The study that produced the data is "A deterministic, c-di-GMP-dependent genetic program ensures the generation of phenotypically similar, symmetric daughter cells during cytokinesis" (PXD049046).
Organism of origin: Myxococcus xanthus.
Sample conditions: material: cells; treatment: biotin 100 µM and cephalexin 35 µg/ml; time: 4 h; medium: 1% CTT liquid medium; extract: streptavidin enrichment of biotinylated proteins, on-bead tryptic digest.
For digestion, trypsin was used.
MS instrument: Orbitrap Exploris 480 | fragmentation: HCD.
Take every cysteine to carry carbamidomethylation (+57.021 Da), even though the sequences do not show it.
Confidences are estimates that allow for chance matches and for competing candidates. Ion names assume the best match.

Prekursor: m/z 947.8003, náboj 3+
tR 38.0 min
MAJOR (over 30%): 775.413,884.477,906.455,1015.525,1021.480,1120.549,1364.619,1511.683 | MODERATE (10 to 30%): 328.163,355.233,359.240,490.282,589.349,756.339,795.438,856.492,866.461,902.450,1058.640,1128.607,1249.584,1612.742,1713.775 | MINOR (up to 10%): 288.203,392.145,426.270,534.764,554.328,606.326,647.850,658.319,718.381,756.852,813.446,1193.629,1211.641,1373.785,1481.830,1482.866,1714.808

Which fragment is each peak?
1364.619 y12+
1120.549 y10+
1021.480 y9+
1511.683 y13+
775.413 y7+
884.477 b9+
1015.525 b10+
906.455 y8+
856.492 a9+
355.233 b3+
1612.742 y14+
1249.584 y11+
359.240 y3+
490.282 y4+
756.339 y13++
1128.607 b11+
328.163 internal QAQ
1713.775 y15+
589.349 y5+
795.438 b8-H2O+
288.203 y2+
554.328 b5+
1211.641 b12-H2O+
813.446 b8+
426.270 b4+
392.145 internal FN(deam)E

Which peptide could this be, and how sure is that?
LIQAQSTAAMLTTFN(deam)EVDMGEVMALR (0.99)

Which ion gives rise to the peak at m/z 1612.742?
m/z 1612.742 is assigned as y14+, that is, the last 14 residues (TFNEVDMGEVMALR), charge 1+.

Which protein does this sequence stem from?
Dihydrolipoyllysine-residue succinyltransferase component of 2-oxoglutarate dehydrogenase complex (BHS09_30195, A0AAE6G5D2), residues 184 to 209 (shared; other genes: 1).

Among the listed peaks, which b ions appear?
b3, b4, b5, b8, b9, b10 and b11.

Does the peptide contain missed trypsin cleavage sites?
No site was missed.